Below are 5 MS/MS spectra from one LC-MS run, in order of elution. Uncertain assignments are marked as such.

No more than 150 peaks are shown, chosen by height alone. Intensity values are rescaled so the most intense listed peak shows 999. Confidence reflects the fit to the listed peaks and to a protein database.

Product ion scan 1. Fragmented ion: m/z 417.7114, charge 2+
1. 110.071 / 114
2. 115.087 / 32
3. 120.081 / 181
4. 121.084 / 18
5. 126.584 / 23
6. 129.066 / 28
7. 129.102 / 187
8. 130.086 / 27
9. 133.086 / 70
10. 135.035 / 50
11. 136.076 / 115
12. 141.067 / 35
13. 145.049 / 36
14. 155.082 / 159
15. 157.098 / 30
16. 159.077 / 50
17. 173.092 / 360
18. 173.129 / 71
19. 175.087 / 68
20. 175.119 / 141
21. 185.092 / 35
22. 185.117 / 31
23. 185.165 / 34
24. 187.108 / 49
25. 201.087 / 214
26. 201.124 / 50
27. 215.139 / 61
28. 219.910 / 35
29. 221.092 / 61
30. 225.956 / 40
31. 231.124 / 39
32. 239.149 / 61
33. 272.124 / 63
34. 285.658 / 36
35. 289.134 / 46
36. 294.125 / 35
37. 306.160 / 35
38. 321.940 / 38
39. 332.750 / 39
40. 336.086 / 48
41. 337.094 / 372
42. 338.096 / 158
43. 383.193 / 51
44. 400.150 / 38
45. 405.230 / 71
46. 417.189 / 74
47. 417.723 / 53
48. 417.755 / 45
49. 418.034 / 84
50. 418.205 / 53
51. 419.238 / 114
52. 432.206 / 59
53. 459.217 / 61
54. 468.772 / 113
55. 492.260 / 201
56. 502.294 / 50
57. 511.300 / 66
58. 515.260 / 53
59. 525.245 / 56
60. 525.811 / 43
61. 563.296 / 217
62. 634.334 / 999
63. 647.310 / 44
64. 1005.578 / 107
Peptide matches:
  AEAASVRM - 95%
Bonds covered: 5 of 7
Fragment assignments: y6 634.334 | a2 173.092 | y5 563.296 | b2 201.087 | y4 492.260 | y3 405.230 | b3 272.124 | AS internal 159.077 | SV internal 187.108 | y2-NH3 289.134 | y2 306.160 | AS-H2O internal 141.067

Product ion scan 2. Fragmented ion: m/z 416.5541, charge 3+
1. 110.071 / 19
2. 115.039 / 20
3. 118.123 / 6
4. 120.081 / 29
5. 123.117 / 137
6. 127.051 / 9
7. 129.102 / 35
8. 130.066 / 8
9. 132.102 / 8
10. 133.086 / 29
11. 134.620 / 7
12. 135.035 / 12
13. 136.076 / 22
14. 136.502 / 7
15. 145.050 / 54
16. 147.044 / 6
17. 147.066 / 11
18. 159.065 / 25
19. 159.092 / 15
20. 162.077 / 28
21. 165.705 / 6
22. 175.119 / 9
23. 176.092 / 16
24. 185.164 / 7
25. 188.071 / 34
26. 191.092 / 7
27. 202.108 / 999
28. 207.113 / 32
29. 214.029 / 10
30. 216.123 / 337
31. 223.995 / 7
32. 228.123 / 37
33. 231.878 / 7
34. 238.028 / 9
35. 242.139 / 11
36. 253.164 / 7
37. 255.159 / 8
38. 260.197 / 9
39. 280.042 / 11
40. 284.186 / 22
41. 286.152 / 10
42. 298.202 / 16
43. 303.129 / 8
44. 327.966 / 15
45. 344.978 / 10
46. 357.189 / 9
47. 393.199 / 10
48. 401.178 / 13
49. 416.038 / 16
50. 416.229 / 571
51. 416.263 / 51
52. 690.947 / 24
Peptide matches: unknown

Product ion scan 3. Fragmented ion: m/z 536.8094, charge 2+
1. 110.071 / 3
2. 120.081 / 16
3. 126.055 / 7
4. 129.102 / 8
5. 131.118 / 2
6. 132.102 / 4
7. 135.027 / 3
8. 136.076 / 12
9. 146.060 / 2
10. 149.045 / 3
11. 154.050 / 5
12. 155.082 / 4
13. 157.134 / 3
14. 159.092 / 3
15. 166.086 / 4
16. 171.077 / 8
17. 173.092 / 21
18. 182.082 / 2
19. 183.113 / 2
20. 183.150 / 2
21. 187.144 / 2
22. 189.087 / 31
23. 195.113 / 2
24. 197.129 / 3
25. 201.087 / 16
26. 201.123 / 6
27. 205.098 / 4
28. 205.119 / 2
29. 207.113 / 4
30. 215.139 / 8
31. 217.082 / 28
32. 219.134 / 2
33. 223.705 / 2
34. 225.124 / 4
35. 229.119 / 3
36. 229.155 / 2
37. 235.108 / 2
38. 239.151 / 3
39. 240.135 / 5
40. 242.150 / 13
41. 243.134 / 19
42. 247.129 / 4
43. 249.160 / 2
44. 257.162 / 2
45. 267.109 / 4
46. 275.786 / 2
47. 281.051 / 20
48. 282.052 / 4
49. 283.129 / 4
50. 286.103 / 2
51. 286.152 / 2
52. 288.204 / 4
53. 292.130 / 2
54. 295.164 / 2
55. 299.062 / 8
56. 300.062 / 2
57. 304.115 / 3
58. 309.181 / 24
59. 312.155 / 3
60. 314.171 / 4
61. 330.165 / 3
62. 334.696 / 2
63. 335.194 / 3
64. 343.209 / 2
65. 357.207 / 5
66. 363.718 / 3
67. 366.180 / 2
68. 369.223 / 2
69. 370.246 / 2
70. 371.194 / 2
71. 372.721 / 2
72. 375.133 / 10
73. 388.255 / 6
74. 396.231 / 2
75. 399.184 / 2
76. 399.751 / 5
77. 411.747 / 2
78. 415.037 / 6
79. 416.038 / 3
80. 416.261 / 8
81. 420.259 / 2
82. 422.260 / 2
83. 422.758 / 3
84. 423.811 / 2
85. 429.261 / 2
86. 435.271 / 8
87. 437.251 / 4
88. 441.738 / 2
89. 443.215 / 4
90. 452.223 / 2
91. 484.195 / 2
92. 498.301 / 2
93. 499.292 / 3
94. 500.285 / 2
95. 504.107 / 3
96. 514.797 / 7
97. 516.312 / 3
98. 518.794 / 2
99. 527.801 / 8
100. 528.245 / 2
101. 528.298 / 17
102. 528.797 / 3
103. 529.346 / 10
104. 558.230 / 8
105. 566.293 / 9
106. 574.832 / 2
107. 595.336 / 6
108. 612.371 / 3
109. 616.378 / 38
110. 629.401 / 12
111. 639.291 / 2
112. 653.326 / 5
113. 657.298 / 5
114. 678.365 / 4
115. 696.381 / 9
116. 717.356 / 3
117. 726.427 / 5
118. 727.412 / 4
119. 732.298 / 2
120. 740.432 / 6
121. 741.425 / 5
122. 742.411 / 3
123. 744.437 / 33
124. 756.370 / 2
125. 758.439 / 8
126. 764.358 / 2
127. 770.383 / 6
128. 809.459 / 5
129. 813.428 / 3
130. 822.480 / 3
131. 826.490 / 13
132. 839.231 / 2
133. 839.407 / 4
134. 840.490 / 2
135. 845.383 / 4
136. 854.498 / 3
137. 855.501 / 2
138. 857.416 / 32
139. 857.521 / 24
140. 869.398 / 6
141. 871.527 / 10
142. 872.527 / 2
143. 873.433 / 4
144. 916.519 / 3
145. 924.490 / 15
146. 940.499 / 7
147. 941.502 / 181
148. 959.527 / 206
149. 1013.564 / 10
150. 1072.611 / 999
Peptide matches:
  LSQQIRQSL - 90%
Bonds covered: 7 of 8
Fragment assignments: p 1072.611 | y8 959.527 | b8 941.502 | y5 616.378 | y6 744.437 | p-NH3²⁺ 528.298 | b8-NH3 924.490 | a7 826.490 | p-H2O²⁺ 527.801 | b2 201.123 | b6 726.427 | y6-NH3 727.412 | y1 132.102 | b7 854.498 | b6²⁺ 363.718 | y3-NH3 330.165 | b3-NH3 312.155 | p-NH3²⁺ isotope 528.797 | b2-H2O 183.113 | y6²⁺ 372.721 | y2 219.134 | b7 isotope 855.501
Another precursor seems to contribute: SESLVHESW (2+, m/z 537.25): y1 205.098 | b2 217.082 | y2 292.130 | b3 304.115 | y4 558.230 | b6 653.326 | y5 657.298 | y6 770.383 | y7 857.416 | b8 869.398

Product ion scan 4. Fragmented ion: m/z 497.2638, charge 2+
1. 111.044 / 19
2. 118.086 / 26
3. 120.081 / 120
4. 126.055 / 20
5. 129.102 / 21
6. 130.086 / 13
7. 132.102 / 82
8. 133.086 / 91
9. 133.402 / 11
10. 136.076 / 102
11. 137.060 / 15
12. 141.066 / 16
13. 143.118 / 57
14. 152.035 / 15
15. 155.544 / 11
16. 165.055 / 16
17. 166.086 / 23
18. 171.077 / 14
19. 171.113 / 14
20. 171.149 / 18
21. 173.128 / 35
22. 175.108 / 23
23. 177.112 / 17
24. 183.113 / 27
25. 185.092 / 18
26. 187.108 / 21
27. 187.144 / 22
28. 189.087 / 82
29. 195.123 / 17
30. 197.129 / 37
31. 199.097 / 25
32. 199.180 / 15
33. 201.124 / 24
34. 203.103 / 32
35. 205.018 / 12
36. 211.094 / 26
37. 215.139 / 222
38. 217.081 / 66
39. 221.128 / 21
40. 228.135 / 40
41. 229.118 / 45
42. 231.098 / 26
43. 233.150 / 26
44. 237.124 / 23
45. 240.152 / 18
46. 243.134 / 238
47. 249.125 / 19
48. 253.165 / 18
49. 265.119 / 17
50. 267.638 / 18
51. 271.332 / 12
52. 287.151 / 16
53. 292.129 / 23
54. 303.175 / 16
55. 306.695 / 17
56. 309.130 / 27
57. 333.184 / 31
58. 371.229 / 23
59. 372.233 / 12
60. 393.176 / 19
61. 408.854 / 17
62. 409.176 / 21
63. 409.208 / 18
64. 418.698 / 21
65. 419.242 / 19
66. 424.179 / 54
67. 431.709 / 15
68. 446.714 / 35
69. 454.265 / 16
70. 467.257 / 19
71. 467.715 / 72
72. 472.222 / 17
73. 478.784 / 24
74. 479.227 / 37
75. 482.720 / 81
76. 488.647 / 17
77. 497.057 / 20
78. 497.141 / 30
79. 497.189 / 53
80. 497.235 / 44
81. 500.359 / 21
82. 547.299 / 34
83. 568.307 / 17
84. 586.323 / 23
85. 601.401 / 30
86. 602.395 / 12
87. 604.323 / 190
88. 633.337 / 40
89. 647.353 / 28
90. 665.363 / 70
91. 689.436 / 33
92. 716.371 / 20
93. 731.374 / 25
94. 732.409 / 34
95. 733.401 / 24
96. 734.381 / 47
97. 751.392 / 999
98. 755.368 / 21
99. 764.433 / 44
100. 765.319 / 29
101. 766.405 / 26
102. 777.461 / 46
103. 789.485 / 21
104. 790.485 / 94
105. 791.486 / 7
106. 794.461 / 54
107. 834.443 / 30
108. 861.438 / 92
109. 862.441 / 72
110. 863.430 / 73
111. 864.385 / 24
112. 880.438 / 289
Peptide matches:
  IEFGQRML - 98%
Bonds covered: 7 of 7
Fragment assignments: y6 751.392 | y7 880.438 | b2 243.134 | a2 215.139 | y5 604.323 | imm(F) 120.081 | y1 132.102 | y4 547.299 | b6 731.374 | y3 419.242 | b7²⁺ 431.709

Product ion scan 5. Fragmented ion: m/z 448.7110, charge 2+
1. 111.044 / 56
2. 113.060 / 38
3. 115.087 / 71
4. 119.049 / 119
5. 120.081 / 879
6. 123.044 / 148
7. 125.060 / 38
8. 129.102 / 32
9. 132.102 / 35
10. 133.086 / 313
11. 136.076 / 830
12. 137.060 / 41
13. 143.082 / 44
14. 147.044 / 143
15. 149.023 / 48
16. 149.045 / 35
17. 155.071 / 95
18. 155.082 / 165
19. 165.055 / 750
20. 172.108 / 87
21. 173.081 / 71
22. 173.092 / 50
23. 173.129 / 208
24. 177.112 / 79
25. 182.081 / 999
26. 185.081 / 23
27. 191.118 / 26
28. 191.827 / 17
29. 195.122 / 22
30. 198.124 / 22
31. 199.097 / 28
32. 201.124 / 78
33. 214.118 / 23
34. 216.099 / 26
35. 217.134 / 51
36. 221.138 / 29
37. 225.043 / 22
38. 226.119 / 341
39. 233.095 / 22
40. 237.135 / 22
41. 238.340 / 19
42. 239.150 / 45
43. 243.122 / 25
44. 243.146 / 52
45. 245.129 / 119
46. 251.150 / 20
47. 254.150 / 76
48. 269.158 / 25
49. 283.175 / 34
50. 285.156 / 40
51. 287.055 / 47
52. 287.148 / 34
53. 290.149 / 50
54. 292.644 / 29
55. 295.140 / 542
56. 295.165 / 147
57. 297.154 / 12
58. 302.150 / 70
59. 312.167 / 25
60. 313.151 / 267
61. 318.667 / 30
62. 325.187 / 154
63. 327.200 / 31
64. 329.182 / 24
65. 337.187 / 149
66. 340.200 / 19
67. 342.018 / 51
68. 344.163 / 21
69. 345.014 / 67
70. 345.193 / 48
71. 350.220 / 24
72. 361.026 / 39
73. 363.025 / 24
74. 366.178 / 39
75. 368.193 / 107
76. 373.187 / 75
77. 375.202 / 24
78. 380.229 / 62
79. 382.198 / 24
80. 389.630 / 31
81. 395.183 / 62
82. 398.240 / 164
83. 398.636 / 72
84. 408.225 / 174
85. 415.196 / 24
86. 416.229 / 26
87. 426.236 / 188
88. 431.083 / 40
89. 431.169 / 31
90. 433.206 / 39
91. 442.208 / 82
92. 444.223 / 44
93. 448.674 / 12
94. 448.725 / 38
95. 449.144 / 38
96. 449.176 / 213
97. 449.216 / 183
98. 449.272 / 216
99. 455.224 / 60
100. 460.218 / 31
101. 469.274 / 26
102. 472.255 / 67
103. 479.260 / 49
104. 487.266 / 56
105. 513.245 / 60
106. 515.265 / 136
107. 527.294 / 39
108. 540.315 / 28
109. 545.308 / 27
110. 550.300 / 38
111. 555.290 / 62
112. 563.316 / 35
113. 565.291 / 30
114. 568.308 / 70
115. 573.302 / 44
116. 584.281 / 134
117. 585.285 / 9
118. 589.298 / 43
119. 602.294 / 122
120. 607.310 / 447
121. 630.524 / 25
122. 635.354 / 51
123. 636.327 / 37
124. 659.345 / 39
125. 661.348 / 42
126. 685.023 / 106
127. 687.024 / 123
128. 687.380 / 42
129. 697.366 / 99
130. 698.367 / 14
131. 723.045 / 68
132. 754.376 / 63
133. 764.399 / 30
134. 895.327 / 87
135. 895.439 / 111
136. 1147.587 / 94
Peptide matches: no confident match
Some peaks fit a peptide that may have been co-isolated: AAFPGASLY (2+, m/z 448.73): b2 143.082 | y1 182.081 | b3 290.149 | y2 295.165 | y3 382.198 | b5 444.223 | b6 515.265 | b7 602.294 | y6 607.310 | y7 754.376

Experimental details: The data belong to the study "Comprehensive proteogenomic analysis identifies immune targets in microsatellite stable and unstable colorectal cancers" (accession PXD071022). The sample was prepared from Homo sapiens. The sample: material: primary tumor tissue (colon); clinical group: colorectal adenocarcinoma; extract: HLA class I peptides (W6/32 immunoprecipitation). Was there a digestion step? No, the peptides were measured without protease treatment. Spectra from Orbitrap Ascend.